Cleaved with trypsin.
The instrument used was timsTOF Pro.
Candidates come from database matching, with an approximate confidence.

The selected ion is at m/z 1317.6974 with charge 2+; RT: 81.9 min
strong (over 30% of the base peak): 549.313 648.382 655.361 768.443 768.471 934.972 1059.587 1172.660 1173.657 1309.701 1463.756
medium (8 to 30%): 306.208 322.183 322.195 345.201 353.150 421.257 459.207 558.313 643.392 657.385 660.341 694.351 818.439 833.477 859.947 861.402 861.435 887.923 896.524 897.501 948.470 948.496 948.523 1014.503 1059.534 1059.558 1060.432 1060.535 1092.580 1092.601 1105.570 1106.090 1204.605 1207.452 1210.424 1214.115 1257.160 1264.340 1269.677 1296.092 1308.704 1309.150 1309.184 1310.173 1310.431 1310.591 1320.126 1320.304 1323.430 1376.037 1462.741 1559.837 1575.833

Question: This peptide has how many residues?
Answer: The peptide has 23 residues.

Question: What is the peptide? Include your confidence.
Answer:
1. VLVDDILQYLPFQAADGQVQVFR	99%

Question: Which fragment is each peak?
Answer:
mz,ion
549.313,y4
648.382,y5
1172.660,b10
768.443,b7
655.361,b6
1462.741,y13
1308.704,parent-H2O^2
833.477,y7
421.257,y3
1575.833,y14
896.524,b8
1059.558,b9
861.435,y15-NH3^2
322.183,y2
1309.184,parent-NH3^2
948.496,y8

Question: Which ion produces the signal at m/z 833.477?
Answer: The identity of the m/z 833.477 peak is y7: the last 7 residues (GQVQVFR), charge 1+.